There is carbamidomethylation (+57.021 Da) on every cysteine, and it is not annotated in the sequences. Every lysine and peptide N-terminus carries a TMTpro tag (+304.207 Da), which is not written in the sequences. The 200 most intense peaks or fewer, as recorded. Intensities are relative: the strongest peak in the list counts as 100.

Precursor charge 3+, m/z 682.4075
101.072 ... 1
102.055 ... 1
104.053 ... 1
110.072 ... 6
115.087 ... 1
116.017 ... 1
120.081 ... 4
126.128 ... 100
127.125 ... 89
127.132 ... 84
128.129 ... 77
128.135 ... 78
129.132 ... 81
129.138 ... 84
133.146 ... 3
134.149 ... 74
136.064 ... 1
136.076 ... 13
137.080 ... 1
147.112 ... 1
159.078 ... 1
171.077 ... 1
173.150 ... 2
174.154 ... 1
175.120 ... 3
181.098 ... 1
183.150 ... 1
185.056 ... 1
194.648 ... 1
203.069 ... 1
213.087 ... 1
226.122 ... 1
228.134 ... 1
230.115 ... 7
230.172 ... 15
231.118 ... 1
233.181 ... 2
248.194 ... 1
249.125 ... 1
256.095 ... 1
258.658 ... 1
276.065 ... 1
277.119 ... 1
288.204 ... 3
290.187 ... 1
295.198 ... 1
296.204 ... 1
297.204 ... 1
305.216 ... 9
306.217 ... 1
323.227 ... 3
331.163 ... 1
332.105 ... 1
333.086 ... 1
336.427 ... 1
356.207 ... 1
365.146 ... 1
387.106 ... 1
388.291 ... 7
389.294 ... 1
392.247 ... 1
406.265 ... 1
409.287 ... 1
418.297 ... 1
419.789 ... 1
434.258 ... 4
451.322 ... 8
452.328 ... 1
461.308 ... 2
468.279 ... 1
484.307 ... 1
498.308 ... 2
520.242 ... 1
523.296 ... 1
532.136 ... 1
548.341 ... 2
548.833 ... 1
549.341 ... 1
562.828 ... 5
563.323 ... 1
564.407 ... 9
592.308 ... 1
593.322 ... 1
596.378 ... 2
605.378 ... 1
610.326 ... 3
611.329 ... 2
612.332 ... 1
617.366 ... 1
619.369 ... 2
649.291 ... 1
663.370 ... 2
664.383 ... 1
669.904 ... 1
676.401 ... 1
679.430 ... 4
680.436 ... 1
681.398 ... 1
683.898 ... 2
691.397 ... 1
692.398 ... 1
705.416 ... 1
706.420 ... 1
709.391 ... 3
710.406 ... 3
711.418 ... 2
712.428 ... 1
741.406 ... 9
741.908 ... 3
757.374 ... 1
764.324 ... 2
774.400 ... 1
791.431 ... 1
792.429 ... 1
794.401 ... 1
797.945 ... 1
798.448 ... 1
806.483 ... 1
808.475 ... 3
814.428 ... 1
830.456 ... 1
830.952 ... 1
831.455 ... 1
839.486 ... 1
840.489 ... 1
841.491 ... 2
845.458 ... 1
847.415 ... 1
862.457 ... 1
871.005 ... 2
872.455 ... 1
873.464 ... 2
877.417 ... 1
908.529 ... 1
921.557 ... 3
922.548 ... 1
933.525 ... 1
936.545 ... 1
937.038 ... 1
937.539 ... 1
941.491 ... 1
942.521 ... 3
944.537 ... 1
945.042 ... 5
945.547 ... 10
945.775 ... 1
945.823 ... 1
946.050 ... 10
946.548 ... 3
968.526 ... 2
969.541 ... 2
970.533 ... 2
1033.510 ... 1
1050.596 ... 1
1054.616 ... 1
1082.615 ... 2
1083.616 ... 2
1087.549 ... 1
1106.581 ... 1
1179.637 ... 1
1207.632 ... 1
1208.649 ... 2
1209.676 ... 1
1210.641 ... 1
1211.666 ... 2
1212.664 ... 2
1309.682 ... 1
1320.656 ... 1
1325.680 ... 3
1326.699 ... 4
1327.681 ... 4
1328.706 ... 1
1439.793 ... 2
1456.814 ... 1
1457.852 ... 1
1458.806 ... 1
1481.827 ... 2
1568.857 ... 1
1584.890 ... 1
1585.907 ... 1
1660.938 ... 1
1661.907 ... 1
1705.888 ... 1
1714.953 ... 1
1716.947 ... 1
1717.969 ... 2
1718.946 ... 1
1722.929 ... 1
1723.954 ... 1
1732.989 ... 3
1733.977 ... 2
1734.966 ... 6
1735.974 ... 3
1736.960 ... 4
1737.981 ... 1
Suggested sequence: EKEELEDLK (0.99)
PTMs: only the fixed ones | Explained intensity: 73% | Bonds covered: 8 of 8 | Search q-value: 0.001 | Organism: Mus musculus | Order not fixed by the main ion series: none
Peaks accounted for: 451.322 y1+, 564.407 y2+, 679.430 y3+, 808.475 y4+, 921.557 y5+, 1050.596 y6+, 1179.637 y7+, 806.483 y8++, 434.258 b1+, 498.308 b3++, 562.828 b4++, 619.369 b5++, 1481.827 b7+, 741.406 b7++, 797.945 b8++, 406.265 a1+, 676.401 prec-H2O+++, 691.397 int KEE, 102.055 immonium E, 305.216 intact tag, 126.128 tag reporter, 127.125 tag reporter, 127.132 tag reporter, 128.129 tag reporter, 128.135 tag reporter, 129.132 tag reporter, 129.138 tag reporter, 133.146 tag reporter, 134.149 tag reporter, 306.217 intact tag isotope, 452.328 y1+ isotope, 680.436 y3+ isotope, 741.908 b7++ isotope, 798.448 b8++ isotope

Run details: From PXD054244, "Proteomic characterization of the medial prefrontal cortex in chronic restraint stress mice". Sample source (organism): Mus musculus. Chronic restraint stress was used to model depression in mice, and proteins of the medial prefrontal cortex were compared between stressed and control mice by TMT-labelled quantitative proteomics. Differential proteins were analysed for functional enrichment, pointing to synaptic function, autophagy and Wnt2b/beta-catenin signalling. Conditions of this sample: material: medial prefrontal cortex. Cleaved with trypsin. Mass spectrometer used: Orbitrap Fusion Lumos.